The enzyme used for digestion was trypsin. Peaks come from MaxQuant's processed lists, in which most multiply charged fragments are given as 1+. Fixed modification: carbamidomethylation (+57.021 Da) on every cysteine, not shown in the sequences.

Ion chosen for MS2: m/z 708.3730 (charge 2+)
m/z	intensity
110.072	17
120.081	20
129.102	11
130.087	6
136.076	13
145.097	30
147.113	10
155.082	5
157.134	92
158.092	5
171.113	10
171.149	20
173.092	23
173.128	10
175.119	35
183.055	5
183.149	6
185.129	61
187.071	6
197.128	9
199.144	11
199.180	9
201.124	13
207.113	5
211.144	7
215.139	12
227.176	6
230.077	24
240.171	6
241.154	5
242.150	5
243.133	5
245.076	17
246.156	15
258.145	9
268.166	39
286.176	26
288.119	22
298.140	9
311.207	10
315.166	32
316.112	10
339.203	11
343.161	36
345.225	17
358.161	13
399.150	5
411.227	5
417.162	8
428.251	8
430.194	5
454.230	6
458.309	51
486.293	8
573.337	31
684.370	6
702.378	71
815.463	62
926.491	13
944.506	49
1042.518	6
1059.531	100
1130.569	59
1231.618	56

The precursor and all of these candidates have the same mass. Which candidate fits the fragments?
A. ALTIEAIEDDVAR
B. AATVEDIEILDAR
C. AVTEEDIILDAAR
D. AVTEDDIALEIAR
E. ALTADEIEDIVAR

Best fit: E

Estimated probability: 99%
Peak assignments: [(145.097, "internal-TA-CO"), (155.082, "internal-TA-H2O"), (157.134, "a2"), (158.092, "y1-NH3"), (171.113, "internal-VA"), (173.092, "internal-TA"), (175.119, "y1"), (185.129, "b2"), (187.071, "internal-AD"), (197.128, "internal-LT-H2O"), (215.139, "internal-LT"), (243.133, "internal-EI"), (245.076, "internal-DE"), (246.156, "y2"), (268.166, "b3-H2O"), (286.176, "b3"), (288.119, "internal-TAD"), (316.112, "internal-ADE"), (339.203, "b4-H2O"), (345.225, "y3"), (358.161, "internal-DEI"), (417.162, "internal-TADE"), (454.230, "b5-H2O"), (458.309, "y4"), (573.337, "y5"), (684.370, "y6-H2O"), (702.378, "y6"), (815.463, "y7"), (926.491, "y8-H2O"), (944.506, "y8"), (1059.531, "y9"), (1130.569, "y10"), (1231.618, "y11")]